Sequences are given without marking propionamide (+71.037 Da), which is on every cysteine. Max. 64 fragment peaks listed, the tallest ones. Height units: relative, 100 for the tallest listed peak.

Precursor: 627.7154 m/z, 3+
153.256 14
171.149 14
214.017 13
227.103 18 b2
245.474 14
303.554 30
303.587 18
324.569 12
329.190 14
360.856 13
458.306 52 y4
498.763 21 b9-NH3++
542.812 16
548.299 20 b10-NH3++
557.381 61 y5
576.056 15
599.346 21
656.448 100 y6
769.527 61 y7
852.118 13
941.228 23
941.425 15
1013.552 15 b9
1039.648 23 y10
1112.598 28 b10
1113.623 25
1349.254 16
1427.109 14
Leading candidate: PENFKLLGNVLVVVLAR
P(correct): 90%
Modifications: none
Elemental formula: C88H149N23O22
Theoretical neutral mass: 1880.1248 Da
Mass error: -0.2 ppm
Explained intensity: 57%
Bonds covered: 7 of 16
Species: Bos taurus
Termini: one end was not made by the enzyme
Order not fixed by the main ion series: P1-E2, N3-L7, G8-N9, V14-R17

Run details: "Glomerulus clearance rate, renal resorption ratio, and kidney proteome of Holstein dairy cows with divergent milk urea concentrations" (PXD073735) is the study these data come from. The biological material was derived from Bos taurus. Sample details: strain: German Holstein; material: kidney cortex and medulla; medium: total mixed ration, 15% crude protein. The digestion used trypsin. Acquisition was done on Q Exactive HF.